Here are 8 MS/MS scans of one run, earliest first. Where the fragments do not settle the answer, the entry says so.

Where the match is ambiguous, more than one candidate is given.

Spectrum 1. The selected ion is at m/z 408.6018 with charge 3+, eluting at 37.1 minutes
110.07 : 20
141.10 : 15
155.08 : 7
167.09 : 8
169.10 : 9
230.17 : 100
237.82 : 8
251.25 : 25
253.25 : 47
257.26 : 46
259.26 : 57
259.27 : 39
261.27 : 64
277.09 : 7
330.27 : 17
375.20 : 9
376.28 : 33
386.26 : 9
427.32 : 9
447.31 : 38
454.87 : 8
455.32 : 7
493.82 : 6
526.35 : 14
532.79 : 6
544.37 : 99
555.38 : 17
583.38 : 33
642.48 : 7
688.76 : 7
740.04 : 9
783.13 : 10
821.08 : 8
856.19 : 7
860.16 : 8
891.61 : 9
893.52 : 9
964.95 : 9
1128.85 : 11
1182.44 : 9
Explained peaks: [(376.28, "y1"), (447.31, "y2"), (544.37, "y3"), (455.32, "b2"), (526.35, "b3"), (583.38, "b4"), (330.27, "a1"), (427.32, "a2"), (555.38, "a4"), (230.17, "whole tag")]
ID: K(tmt)PAGPPAK(tmt)
Estimated probability: 0.90
Formula: C51[13C]8H100N12[15N]2O13 | Theoretical neutral mass: 1222.7803 Da | Backbone bonds with an ion: 6 of 7

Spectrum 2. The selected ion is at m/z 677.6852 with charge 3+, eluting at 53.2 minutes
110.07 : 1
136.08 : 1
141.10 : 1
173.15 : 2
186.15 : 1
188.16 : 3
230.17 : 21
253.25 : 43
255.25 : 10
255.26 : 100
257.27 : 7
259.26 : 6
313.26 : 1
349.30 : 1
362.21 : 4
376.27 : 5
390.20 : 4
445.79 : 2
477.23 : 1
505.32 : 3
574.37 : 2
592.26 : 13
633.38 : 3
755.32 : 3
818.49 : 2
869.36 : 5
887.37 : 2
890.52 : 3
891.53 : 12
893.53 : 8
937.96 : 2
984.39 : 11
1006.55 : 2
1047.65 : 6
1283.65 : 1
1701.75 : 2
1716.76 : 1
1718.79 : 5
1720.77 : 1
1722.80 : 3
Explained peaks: [(376.27, "y1"), (505.32, "y2"), (633.38, "y3"), (1047.65, "y5"), (390.20, "b1"), (477.23, "b2"), (592.26, "b3"), (755.32, "b4"), (869.36, "b5"), (984.39, "b6"), (362.21, "a1"), (136.08, "Imm-Y"), (230.17, "whole tag")]
ID: (tmt)-C(cam)SDYNN(deam)GK(tmt)QEK(tmt)
Estimated probability: 0.99
Formula: C77[13C]12H142N19[15N]3O29S | Theoretical neutral mass: 2030.0347 Da | Backbone bonds with an ion: 9 of 10

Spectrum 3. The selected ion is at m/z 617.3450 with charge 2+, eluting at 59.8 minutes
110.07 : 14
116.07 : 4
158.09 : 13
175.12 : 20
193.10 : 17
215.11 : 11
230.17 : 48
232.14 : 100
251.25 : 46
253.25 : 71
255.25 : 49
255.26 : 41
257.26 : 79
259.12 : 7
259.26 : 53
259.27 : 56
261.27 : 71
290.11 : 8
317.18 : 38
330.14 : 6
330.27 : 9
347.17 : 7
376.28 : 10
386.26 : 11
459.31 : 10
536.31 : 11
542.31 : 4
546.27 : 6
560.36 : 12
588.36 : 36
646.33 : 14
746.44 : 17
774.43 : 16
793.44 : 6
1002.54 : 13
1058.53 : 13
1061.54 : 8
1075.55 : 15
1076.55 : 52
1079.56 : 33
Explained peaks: [(175.12, "y1"), (232.14, "y2"), (347.17, "y3"), (646.33, "y5"), (459.31, "b2"), (588.36, "b3"), (774.43, "b4"), (1002.54, "b6"), (158.09, "y1-NH3"), (215.11, "y2-NH3"), (330.14, "y3-NH3"), (330.27, "a1"), (560.36, "a3"), (746.44, "a4"), (230.17, "whole tag")]
ID: K(tmt)TEWLDGR
Estimated probability: 0.75
Competing matches: (tmt)-KTEWLDGR (prob. 0.15)
The peaks do not settle the modification site.

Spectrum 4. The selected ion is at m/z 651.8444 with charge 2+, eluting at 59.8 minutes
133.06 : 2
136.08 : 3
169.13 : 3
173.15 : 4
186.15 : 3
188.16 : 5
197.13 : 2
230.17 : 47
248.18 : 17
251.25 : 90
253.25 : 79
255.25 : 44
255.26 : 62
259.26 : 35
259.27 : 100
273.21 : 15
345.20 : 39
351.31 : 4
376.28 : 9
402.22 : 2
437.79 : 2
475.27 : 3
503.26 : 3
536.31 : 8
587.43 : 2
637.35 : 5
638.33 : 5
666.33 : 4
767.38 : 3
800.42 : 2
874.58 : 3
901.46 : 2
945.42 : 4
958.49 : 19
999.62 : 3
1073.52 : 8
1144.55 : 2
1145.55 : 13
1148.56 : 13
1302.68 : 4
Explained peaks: [(376.28, "y1"), (536.31, "y2"), (637.35, "y3"), (800.42, "y4"), (901.46, "y5"), (958.49, "y6"), (345.20, "b1"), (402.22, "b2"), (503.26, "b3"), (666.33, "b4"), (767.38, "b5"), (475.27, "a3"), (1302.68, "precursor"), (136.08, "Imm-Y"), (230.17, "whole tag")]
ID: (tmt)-N(deam)GTYTC(cam)K(tmt)
Estimated probability: 0.99
Formula: C50[13C]8H93N11[15N]2O18S | Theoretical neutral mass: 1301.6691 Da | Backbone bonds with an ion: 6 of 6

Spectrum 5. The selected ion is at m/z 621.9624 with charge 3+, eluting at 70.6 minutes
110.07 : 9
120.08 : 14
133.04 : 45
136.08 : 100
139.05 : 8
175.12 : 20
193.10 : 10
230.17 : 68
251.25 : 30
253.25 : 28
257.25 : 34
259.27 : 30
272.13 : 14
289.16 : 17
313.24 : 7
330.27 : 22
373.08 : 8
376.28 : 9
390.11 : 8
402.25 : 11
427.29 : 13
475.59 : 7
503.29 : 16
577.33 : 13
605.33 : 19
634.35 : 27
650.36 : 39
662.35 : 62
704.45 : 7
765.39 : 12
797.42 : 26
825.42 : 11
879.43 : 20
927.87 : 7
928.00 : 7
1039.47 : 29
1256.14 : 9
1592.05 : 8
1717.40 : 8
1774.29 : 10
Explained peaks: [(175.12, "y1"), (289.16, "y2"), (402.25, "y3"), (503.29, "y4"), (650.36, "y5"), (765.39, "y6"), (879.43, "y7"), (1039.47, "y8"), (605.33, "b3"), (662.35, "b4"), (825.42, "b5"), (272.13, "y2-NH3"), (427.29, "b2-H2O"), (330.27, "a1"), (577.33, "a3"), (634.35, "a4"), (797.42, "a5"), (390.11, "int. C(cam)ND"), (120.08, "Imm-F"), (133.04, "Imm-C(cam)"), (136.08, "Imm-Y"), (230.17, "whole tag")]
ID: K(tmt)SC(cam)GYC(cam)NDFTINR
Estimated probability: 0.90
Competing matches: (tmt)-KSC(cam)GYC(cam)NDFTINR (prob. 0.10)
The peaks do not settle the modification site.
Formula: C75[13C]4H123N22[15N]O25S2 | Theoretical neutral mass: 1862.8606 Da | Backbone bonds with an ion: 10 of 12

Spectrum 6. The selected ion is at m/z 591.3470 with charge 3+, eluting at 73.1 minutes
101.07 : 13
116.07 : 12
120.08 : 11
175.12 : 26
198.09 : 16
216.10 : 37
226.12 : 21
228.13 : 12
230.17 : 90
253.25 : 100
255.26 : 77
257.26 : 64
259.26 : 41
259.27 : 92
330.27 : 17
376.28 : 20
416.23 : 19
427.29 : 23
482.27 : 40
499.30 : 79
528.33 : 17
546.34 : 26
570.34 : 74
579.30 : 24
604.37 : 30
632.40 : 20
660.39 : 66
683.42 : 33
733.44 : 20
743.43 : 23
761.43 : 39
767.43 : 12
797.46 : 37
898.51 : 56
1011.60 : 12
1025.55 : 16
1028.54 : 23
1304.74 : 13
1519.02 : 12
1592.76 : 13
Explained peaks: [(175.12, "y1"), (499.30, "y4"), (570.34, "y5"), (683.42, "y6"), (797.46, "y7"), (898.51, "y8"), (1011.60, "y9"), (546.34, "b3"), (660.39, "b4"), (761.43, "b5"), (482.27, "y4-NH3"), (427.29, "b2-H2O"), (528.33, "b3-H2O"), (743.43, "b5-H2O"), (330.27, "a1"), (632.40, "a4"), (733.44, "a5"), (198.09, "int. TN-H2O"), (216.10, "int. TN"), (226.12, "int. PQ"), (228.13, "int. NI"), (101.07, "Imm-Q"), (230.17, "whole tag")]
ID: K(tmt)STNTLTNIAPQVR
Estimated probability: 0.90
Competing matches: (tmt)-KSTNTLTNIAPQVR (prob. 0.05)
The peaks do not settle the modification site.
Formula: C73[13C]4H135N22[15N]O24 | Theoretical neutral mass: 1771.0155 Da | Backbone bonds with an ion: 9 of 13

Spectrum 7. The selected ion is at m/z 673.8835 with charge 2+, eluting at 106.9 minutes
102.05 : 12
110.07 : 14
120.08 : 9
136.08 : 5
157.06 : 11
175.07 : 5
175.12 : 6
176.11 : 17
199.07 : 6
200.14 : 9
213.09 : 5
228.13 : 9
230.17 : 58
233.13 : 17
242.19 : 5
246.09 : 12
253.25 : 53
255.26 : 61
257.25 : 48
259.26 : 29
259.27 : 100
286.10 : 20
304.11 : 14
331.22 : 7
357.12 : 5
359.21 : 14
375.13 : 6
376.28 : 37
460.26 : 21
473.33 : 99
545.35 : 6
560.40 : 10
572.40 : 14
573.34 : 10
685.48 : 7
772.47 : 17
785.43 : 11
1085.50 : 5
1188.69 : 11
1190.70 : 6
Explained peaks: [(376.28, "y1"), (473.33, "y2"), (572.40, "y3"), (685.48, "y4"), (175.07, "b2"), (304.11, "b3"), (157.06, "b2-H2O"), (286.10, "b3-H2O"), (357.12, "int. EMN-H2O"), (375.13, "int. EMN"), (102.05, "Imm-E"), (230.17, "whole tag")]
ID: SSEMNILVPK(tmt)
Estimated probability: 0.99
Formula: C56[13C]4H104N13[15N]O18S | Theoretical neutral mass: 1345.7478 Da | Backbone bonds with an ion: 6 of 9

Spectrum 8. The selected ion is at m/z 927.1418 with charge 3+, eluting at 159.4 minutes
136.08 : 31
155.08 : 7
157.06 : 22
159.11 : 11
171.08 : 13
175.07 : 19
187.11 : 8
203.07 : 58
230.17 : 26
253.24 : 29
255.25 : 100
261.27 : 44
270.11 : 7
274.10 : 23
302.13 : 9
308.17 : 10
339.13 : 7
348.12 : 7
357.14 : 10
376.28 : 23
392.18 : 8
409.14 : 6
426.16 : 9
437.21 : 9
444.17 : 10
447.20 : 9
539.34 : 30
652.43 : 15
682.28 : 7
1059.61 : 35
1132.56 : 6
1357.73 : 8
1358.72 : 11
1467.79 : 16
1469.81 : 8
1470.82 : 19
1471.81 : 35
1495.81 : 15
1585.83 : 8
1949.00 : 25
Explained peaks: [(376.28, "y1"), (539.34, "y2"), (652.43, "y3"), (1059.61, "y6"), (203.07, "b2"), (274.10, "b3"), (1495.81, "y10-NH3"), (357.14, "b4-H2O"), (444.17, "b5-H2O"), (175.07, "a2"), (302.13, "int. SVD"), (392.18, "int. YID"), (136.08, "Imm-Y"), (230.17, "whole tag")]
ID: SDATSVDSYIDLPAREPFYLYK(tmt)
Estimated probability: 0.90
Formula: C125[13C]4H192N27[15N]O40 | Theoretical neutral mass: 2778.3955 Da | Backbone bonds with an ion: 6 of 21

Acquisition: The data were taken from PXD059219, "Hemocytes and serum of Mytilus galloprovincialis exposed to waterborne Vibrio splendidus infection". Species sampled: Mytilus galloprovincialis. The digesting enzyme was trypsin. Instrument of acquisition: LTQ Orbitrap Elite.